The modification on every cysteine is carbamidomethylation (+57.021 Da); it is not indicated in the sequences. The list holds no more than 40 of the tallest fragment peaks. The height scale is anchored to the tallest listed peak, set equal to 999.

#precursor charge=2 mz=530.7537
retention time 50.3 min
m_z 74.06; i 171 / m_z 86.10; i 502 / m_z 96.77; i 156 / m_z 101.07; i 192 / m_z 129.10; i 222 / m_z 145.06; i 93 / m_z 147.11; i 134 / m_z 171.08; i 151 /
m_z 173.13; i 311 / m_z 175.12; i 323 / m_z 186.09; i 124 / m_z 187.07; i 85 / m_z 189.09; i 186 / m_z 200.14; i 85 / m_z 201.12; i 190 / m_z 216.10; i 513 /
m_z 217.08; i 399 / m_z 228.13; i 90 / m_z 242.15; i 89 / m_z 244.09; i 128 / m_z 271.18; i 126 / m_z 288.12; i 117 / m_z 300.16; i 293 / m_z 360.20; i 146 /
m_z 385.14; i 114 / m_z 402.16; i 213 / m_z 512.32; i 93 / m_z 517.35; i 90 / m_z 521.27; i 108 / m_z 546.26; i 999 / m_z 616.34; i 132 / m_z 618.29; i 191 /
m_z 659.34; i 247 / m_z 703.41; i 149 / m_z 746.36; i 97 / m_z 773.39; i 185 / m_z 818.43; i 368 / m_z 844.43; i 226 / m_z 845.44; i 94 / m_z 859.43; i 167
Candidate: TDANIGEGQR, 0.99
Modifications: none | Precursor mass error: -1.6 ppm | Intensity explained: 58% | Measured neutral mass: 1059.493 Da | Order taken from the database: T1-D2, G6-E7, G8-Q9
What each peak is: 74.06 = a1; 86.10 = L/I immonium; 101.07 = Q immonium; 175.12 = y1; 186.09 = internal AN; 187.07 = internal DA; 189.09 = a2; 200.14 = internal NI-CO; 217.08 = b2; 228.13 = internal NI; 244.09 = internal GEG; 288.12 = b3; 300.16 = internal IGE; 360.20 = y3; 385.14 = b4-NH3; 402.16 = b4; 546.26 = y5; 659.34 = y6; 773.39 = y7; 844.43 = y8

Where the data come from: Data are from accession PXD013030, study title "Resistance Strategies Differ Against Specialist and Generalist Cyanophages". The sample: organism: Synechococcus; treatment: cyanophage infection. Enzyme: trypsin. Instrument: Q Exactive (fragmentation by HCD).